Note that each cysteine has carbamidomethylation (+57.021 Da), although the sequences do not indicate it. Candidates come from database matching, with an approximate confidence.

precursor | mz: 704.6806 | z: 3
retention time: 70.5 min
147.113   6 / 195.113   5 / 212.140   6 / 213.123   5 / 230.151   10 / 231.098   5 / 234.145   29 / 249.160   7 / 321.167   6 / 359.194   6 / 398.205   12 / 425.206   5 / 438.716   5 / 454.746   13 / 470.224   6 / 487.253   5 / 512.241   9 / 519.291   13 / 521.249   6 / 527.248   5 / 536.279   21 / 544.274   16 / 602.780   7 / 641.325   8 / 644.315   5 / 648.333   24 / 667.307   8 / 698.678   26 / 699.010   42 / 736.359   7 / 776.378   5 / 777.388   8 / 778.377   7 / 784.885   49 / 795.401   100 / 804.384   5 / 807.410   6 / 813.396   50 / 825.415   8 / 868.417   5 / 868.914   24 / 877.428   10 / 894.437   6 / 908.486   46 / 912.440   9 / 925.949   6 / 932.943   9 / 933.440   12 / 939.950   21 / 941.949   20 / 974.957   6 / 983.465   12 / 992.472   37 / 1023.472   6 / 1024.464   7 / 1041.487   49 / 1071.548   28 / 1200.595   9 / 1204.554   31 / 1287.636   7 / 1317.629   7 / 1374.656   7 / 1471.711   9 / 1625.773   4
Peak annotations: 147.113 = y1, 234.145 = y2, 519.291 = y4, 648.333 = y5, 795.401 = y6, 398.205 = y6++, 908.486 = y7, 454.746 = y7++, 1071.548 = y8, 536.279 = y8++, 1200.595 = y9, 1287.636 = y10, 644.315 = y10++, 1374.656 = y11, 1471.711 = y12, 736.359 = y12++, 784.885 = y13++, 1625.773 = y14, 813.396 = y14++, 877.428 = y15++, 941.949 = y16++, 992.472 = y17++, 230.151 = b2, 359.194 = b3, 487.253 = b4, 544.274 = b5, 641.325 = b6, 321.167 = b6++, 825.415 = b8, 912.440 = b9, 1041.487 = b10, 521.249 = b10++, 1204.554 = b11, 602.780 = b11++, 1317.629 = b12, 939.950 = b16++, 983.465 = b17++, 777.388 = y6-H2O, 778.377 = y6-NH3, 776.378 = y13-NH3++, 804.384 = y14-H2O++, 868.417 = y15-H2O++, 868.914 = y15-NH3++, 932.943 = y16-H2O++, 933.440 = y16-NH3++, 212.140 = b2-H2O, 213.123 = b2-NH3, 470.224 = b4-NH3, 527.248 = b5-NH3, 807.410 = b8-H2O, 894.437 = b9-H2O, 1023.472 = b10-H2O, 1024.464 = b10-NH3, 512.241 = b10-H2O++, 974.957 = b17-NH3++, 698.678 = precursor-H2O+++, 699.010 = precursor-NH3+++, 195.113 = PP internal, 231.098 = TE internal
Suggested sequence: KTEQGPPSSEYIFERESK (very strong, 99%)
Chemical formula: C92H142N24O33
Source protein: Ornithine aminotransferase, mitochondrial (Oat, P29758)
Residues: 32-49
Protein's organism: Mus musculus
Observed mass: 2111.020 Da
Residues whose order the peaks leave open: R15-E16

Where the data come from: In terms of species, the sample is from Mus musculus. Recorded for this sample: material: primary hepatocytes; genotype: liver-specific Cluh knockout. Enzymatic digestion was performed using trypsin. The mass spectrometer used was Q Exactive, with HCD as the fragmentation method.